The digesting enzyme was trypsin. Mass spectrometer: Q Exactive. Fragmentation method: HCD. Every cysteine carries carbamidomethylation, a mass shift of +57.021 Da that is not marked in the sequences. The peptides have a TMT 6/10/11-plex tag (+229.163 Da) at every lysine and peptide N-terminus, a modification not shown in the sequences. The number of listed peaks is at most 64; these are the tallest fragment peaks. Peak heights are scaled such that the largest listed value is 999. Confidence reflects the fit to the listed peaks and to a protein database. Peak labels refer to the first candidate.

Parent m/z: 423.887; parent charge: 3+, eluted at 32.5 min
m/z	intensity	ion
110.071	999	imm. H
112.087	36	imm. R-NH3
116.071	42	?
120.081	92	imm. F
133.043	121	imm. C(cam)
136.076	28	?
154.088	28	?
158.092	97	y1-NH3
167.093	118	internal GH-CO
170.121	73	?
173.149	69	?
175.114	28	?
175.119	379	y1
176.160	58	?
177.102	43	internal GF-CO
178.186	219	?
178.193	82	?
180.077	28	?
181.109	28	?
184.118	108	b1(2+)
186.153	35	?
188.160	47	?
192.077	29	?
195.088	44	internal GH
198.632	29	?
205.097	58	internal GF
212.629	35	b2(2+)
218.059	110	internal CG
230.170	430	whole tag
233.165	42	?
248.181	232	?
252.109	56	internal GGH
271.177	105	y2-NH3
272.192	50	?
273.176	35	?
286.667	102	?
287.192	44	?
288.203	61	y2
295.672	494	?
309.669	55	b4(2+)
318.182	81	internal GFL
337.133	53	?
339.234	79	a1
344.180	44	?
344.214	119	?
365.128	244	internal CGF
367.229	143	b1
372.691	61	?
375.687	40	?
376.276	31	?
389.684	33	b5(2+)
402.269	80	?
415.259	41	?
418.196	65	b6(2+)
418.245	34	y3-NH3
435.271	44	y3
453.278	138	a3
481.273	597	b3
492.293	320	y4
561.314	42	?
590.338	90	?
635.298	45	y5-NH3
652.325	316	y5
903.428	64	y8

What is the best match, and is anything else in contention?
HGGHCGFLR
Confidence: 99%